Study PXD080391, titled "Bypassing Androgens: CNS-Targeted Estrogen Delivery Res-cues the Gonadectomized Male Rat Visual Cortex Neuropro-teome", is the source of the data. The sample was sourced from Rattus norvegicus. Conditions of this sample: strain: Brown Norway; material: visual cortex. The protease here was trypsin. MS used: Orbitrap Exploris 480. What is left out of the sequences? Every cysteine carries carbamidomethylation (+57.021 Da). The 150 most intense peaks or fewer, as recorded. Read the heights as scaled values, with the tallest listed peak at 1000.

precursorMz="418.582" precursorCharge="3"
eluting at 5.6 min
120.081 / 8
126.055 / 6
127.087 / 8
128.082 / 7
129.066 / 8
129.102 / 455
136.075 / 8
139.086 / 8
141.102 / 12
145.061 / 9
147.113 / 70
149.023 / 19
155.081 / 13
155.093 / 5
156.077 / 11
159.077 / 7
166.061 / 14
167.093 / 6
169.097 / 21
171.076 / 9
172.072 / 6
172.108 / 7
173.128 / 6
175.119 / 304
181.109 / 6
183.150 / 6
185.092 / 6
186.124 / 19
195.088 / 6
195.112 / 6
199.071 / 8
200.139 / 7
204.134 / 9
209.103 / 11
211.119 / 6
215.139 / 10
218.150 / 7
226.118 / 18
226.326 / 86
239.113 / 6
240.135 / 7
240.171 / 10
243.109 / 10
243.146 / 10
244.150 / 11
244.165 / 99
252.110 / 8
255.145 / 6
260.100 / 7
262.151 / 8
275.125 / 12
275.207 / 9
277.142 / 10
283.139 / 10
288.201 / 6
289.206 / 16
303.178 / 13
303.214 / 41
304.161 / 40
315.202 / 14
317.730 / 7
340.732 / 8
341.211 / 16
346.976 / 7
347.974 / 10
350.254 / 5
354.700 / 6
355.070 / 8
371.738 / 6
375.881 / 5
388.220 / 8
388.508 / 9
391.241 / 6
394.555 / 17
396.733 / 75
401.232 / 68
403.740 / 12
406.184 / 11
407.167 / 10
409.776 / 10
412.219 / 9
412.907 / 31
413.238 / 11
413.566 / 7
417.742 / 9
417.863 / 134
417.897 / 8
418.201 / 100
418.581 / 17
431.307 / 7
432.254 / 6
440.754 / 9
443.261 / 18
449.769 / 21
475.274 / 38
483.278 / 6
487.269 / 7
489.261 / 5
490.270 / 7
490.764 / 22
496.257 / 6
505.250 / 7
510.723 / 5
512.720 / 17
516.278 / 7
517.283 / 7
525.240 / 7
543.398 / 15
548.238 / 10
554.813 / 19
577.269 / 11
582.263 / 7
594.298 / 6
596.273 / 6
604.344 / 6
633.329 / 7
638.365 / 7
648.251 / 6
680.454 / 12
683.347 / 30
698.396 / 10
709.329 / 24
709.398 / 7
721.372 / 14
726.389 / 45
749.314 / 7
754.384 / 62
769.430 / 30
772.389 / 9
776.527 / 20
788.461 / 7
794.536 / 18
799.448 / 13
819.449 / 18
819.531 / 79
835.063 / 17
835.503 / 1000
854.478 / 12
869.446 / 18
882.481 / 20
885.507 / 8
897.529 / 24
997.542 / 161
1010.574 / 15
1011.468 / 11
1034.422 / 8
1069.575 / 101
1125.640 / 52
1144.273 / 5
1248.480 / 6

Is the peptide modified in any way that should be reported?
No, there is none to report.

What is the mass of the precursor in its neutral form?
1252.724 Da, which is the difference m/z − 1.00728 multiplied by 3.

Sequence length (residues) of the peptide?
Residues: 11.

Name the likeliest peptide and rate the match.
1. KKPLRDSNAPK	98%

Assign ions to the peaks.
129.102 (b2^2) | 147.113 (y1) | 240.171 (b2-NH3) | 244.165 (y2) | 283.139 (internal NAP) | 303.214 (b5-H2O^2) | 315.202 (y3) | 375.881 (y10^3) | 412.219 (y4-NH3) | 412.907 (prec-NH3^3) | 413.238 (prec-NH3^3 isotope) | 418.581 (prec^3) | 490.270 (y9-H2O^2) | 490.764 (y9-NH3^2) | 516.278 (y5) | 554.813 (y10-NH3^2) | 683.347 (internal PLRDSN) | 882.481 (y8-H2O) | 997.542 (y9) | 1010.574 (b9) | 1125.640 (y10)